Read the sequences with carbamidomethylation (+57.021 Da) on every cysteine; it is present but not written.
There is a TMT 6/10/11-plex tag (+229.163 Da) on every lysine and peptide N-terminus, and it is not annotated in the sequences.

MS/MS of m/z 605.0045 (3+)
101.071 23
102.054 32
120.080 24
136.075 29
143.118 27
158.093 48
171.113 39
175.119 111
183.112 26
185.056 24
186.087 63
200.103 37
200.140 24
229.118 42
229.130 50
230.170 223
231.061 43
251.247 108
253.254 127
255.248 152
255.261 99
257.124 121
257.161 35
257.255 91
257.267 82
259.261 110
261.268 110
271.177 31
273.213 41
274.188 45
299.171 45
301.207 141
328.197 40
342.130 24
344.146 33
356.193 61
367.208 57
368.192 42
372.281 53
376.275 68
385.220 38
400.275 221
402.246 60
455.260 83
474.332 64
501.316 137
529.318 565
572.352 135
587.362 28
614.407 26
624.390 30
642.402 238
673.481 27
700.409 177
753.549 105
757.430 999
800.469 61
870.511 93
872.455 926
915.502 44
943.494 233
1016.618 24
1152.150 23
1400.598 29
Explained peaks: 175.119 -> y1 +R; 274.188 -> y2 +V; 402.246 -> y3 +Q; 501.316 -> y4 +V; 572.352 -> y5 +A; 700.409 -> y7 +GA; 870.511 -> y9 +LG; 301.207 -> b1 +A; 400.275 -> b2 +V; 529.318 -> b3 +E; 642.402 -> b4 +L; 757.430 -> b5 +D; 872.455 -> b6 +D; 943.494 -> b7 +A; 158.093 -> y1-NH3; 257.161 -> y2-NH3; 385.220 -> y3-NH3; 624.390 -> b4-H2O; 273.213 -> a1; 372.281 -> a2; 614.407 -> a4; 915.502 -> a7; 143.118 -> int LG-CO; 171.113 -> int LG; 186.087 -> int GGA; 200.103 -> int GAA; 229.118 -> int VE; 231.061 -> int DD; 257.124 -> int GGAA; 299.171 -> int AVQ; 344.146 -> int LDD; 101.071 -> Imm-Q; 102.054 -> Imm-E; 230.170 -> cleaved tag
Match: AVELDDALGGAAVQVR
Est. probability: 0.99
Other contenders: -
Calculated monoisotopic mass: 1811.9944 Da
Mass error: -1.5 ppm
Matched intensity: 74%
Backbone bonds with an ion: 13 of 15
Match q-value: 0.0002

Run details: The sample is from Mytilus galloprovincialis. The sample: material: oocytes; multiplexed conditions: seawater control, DMSO 1.5 M, ethylene glycol 1.5 M, each cryoprotectant with flash freezing or monitored slow freezing; fraction: 3. Digest: trypsin. Acquired on LTQ Orbitrap Elite.